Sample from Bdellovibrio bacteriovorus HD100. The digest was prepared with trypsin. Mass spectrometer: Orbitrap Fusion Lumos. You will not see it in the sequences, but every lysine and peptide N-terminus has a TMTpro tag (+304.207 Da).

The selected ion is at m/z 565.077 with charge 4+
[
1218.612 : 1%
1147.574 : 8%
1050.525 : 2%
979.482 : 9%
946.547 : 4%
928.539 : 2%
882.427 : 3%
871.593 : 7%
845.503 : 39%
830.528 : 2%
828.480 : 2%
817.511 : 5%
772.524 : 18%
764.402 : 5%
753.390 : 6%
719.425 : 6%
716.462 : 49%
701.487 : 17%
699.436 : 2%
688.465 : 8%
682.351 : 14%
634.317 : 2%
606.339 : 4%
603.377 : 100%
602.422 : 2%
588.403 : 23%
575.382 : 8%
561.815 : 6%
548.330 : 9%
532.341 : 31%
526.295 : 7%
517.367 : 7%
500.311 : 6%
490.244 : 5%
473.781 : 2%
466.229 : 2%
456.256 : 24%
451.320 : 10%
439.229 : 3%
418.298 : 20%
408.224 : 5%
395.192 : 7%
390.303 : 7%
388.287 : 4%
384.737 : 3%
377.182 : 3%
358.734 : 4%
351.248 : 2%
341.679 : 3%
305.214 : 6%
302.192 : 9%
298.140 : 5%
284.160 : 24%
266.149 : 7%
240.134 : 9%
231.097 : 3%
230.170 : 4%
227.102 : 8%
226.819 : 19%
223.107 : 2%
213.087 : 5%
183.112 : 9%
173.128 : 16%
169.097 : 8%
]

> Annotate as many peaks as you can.
m/z 456.256: y_4
m/z 682.351: y_6 +PE
m/z 341.679: y_6++
m/z 753.390: y_7 +A
m/z 882.427: y_8 +E
m/z 979.482: y_9 +P
m/z 490.244: y_9++
m/z 1050.525: y_10 +A
m/z 1147.574: y_11 +P
m/z 1218.612: y_12 +A
m/z 418.298: b_1 +L
m/z 517.367: b_2 +V
m/z 588.403: b_3 +A
m/z 701.487: b_4 +L
m/z 772.524: b_5 +A
m/z 871.593: b_6 +V
m/z 439.229: y_4-NH3
m/z 390.303: a_1
m/z 240.134: internal PAA
m/z 266.149: internal PAP
m/z 298.140: internal APE
m/z 395.192: internal PAPE
m/z 408.224: internal PAAPA
m/z 466.229: internal PAPEA
m/z 305.214: cleaved tag

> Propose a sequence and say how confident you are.
LVALAVPAAPAPEAPEPPSR [0.99]

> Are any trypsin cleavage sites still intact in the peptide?
No, none.

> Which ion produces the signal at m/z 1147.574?
That's y_11 at m/z 1147.574, in other words the last 11 residues (PAPEAPEPPSR), charge 1+.